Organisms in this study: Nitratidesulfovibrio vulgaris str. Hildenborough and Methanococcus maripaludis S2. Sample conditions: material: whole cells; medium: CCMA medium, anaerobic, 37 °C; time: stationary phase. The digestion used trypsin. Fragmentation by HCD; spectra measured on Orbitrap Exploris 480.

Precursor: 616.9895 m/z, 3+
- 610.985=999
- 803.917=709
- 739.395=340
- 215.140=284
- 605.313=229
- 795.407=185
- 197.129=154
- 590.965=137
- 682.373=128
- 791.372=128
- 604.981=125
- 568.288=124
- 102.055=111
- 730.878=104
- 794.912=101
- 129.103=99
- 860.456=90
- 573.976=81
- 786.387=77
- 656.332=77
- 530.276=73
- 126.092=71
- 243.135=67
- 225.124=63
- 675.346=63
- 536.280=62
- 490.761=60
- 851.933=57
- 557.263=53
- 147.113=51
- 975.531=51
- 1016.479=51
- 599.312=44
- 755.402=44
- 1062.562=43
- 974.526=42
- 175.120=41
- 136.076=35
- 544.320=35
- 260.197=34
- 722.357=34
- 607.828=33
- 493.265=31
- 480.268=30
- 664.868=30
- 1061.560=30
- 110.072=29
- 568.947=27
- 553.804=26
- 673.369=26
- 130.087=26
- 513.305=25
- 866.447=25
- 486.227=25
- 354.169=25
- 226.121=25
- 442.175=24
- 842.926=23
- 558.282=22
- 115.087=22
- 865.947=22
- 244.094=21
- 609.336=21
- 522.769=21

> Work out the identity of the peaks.
147.113	y1 +K
260.197	y2 +L
480.268	y7²⁺
544.320	y8²⁺ +K
682.373	y10²⁺ +EF
739.395	y11²⁺ +N
493.265	y11³⁺
803.917	y12²⁺ +E
536.280	y12³⁺
860.456	y13²⁺ +L
573.976	y13³⁺
243.135	b2 +EL
486.227	b4 +EN
851.933	b13²⁺
129.103	y1-H2O
130.087	y1-NH3
609.336	y9-NH3²⁺
673.369	y10-H2O²⁺
730.878	y11-NH3²⁺
794.912	y12-H2O²⁺
795.407	y12-NH3²⁺
225.124	b2-H2O
354.169	b3-H2O
722.357	b11-NH3²⁺
786.387	b12-H2O²⁺
842.926	b13-H2O²⁺
102.055	a1
215.140	a2
610.985	p-H2O³⁺
244.094	EN internal

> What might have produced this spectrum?
ELENEFKERERELK
ID confidence: 99%